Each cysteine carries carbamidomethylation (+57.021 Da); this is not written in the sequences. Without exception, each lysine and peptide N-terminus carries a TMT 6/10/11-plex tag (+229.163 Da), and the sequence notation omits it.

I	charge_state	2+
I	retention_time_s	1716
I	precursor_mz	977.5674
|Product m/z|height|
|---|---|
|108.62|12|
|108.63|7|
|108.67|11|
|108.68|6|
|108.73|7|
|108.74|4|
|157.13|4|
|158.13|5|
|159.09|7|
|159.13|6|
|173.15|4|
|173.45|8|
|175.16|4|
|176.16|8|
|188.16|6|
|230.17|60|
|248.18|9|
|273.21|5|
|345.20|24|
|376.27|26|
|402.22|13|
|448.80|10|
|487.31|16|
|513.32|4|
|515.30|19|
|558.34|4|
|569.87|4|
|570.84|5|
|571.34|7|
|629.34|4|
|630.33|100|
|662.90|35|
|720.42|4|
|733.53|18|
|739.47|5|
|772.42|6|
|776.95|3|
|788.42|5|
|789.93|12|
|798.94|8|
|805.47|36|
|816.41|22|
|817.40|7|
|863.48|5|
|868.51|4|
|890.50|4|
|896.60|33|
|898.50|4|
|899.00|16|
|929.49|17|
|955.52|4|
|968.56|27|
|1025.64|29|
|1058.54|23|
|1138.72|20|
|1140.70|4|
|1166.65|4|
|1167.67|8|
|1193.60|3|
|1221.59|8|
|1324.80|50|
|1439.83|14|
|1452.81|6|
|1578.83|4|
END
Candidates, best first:
1) DGIDWLEYKK - confident
Chemical formula: C83[13C]12H147N16[15N]3O24
Calculated monoisotopic mass: 1953.1180 Da
Precursor mass error: +1.1 ppm
Matched intensity: 74%
Bond coverage: 9 of 9
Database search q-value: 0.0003
Neutral mass: 1953.120 Da
Stretches of unproven order: none
Matched peaks:
mz,ion
159.09,W immonium
230.17,intact tag
345.20,b1
376.27,y1
402.22,b2
487.31,a3
515.30,b3
569.87,y5²⁺
630.33,b4
662.90,y6²⁺
720.42,y7²⁺
733.53,y2
776.95,y8²⁺
788.42,a5
789.93,b9²⁺
805.47,y9²⁺
816.41,b5
896.60,y3
929.49,b6
968.56,precursor-H2O²⁺
1025.64,y4
1058.54,b7
1138.72,y5
1193.60,a8
1221.59,b8
1324.80,y6
1439.83,y7

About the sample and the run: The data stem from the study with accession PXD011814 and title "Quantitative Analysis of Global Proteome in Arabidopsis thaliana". Biological source: Arabidopsis thaliana. Quantitative proteomics of Arabidopsis thaliana seedlings comparing the gr1 mutant with wild type. Samples were TMT 6-plex labelled, pooled and fractionated by high pH reverse-phase HPLC, so each run is one fraction of the mixed sample. Conditions of this sample: material: seedling. The proteins underwent trypsin digestion. Fragment spectra were generated by HCD and measured on Q Exactive.